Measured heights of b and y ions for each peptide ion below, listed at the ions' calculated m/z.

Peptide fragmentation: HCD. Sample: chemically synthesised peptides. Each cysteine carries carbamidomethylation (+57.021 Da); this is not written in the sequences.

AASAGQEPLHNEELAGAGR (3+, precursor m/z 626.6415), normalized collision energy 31
```
    143.0815 34 (b2)
    175.1190 5 (y1)
    230.1135 19 (b3)
    232.1404 4 (y2)
    272.6637 1 (y6++)
    301.1506 3 (b4)
    303.1775 3 (y3)
    358.1721 3 (b5)
    360.1990 21 (y4)
    431.2361 28 (y5)
    527.2573 33 (y10++)
    544.3202 16 (y6)
    583.7993 6 (y11++)
    615.2733 2 (b7)
    632.3256 80 (y12++)
    673.3628 10 (y7)
    696.8469 16 (y13++)
    760.8762 8 (y14++)
    789.3870 100 (y15++)
    802.4053 12 (y8)
    824.9055 36 (y16++)
    825.4101 25 (b9)
    868.4215 58 (y17++)
    903.9401 4 (y18++)
    916.4483 28 (y9)
    1053.5072 17 (y10)
    1166.5913 3 (y11)
    1263.6440 17 (y12)
    1392.6866 2 (y13)
```

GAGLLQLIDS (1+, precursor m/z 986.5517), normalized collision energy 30
```
    129.0659 3 (b2)
    186.0873 14 (b3)
    221.0768 6 (y2)
    299.1714 82 (b4)
    334.1609 5 (y3)
    412.2554 100 (b5)
    447.2449 4 (y4)
    540.3140 64 (b6)
    575.3035 13 (y5)
    653.3981 84 (b7)
    688.3876 2 (y6)
    766.4822 18 (b8)
    881.5091 5 (b9)
```

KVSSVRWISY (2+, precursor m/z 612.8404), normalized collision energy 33
```
    182.0812 50 (y1)
    228.1707 6 (b2)
    269.1132 8 (y2)
    315.2027 1 (b3)
    422.2454 2 (b7++)
    478.7874 4 (b8++)
    499.2587 3 (y8++)
    522.3035 3 (b9++)
    657.4042 3 (b6)
    724.3777 6 (y5)
    823.4461 4 (y6)
    843.4835 2 (b7)
    910.4781 11 (y7)
    956.5676 5 (b8)
    997.5101 100 (y8)
    1096.5786 34 (y9)
```

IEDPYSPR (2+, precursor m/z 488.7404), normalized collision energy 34
```
    175.1190 3 (y1)
    243.1339 13 (b2)
    272.1717 6 (y2)
    310.1635 10 (y5++)
    358.1609 4 (b3)
    359.2037 7 (y3)
    522.2671 9 (y4)
    619.3198 100 (y5)
    734.3468 18 (y6)
    863.3893 12 (y7)
```